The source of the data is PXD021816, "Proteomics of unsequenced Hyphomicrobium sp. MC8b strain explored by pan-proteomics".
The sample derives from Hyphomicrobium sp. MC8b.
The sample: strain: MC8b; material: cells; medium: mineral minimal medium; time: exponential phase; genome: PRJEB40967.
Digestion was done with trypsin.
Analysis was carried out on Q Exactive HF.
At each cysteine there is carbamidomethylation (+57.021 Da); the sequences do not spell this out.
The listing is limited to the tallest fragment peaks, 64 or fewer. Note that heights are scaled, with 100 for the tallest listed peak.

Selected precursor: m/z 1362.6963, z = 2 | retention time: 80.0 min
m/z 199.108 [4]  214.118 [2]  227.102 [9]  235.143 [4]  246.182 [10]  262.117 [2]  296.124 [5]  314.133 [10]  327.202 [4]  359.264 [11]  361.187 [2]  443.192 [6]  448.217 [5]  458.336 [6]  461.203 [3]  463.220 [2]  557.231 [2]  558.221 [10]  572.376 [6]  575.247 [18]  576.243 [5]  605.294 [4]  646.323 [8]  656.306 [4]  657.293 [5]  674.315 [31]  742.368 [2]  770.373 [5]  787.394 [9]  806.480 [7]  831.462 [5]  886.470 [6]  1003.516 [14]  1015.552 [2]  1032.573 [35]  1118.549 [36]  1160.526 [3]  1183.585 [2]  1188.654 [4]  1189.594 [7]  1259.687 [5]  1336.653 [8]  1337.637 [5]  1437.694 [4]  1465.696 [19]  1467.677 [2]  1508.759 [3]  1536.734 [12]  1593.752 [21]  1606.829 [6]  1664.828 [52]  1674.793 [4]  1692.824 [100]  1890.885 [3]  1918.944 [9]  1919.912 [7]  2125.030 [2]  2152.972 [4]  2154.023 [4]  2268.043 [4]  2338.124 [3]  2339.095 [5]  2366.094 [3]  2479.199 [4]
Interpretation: VYEAIVRGDDAFEAGVPESFNVLVK
Match probability: 99%
Calculated monoisotopic mass: 2723.3806 Da
Precursor error: -1.0 ppm
Intensity explained: 82%
Cleavages seen: 15 of 24
Precursor neutral mass: 2723.378 Da
What each peak is: [(246.182, "y2"), (359.264, "y3"), (458.336, "y4"), (572.376, "y5"), (806.480, "y7"), (1032.573, "y9"), (1188.654, "y11"), (1259.687, "y12"), (1606.829, "y15"), (463.220, "b4"), (831.462, "b7"), (1003.516, "b9"), (1118.549, "b10"), (1189.594, "b11"), (1336.653, "b12"), (1465.696, "b13"), (1536.734, "b14"), (1593.752, "b15"), (1692.824, "b16"), (1918.944, "b18"), (2366.094, "b22"), (1183.585, "b22++"), (2479.199, "b23"), (1015.552, "y9-NH3"), (1674.793, "b16-H2O"), (235.143, "a2"), (1437.694, "a13"), (1664.828, "a16"), (2338.124, "a22"), (199.108, "int. PE-CO"), (214.118, "int. NV"), (227.102, "int. PE"), (262.117, "int. FN"), (296.124, "int. PES-H2O"), (314.133, "int. PES"), (327.202, "int. NVL"), (361.187, "int. FNV"), (448.217, "int. SFNV"), (461.203, "int. PESF"), (575.247, "int. PESFN"), (674.315, "int. PESFNV")]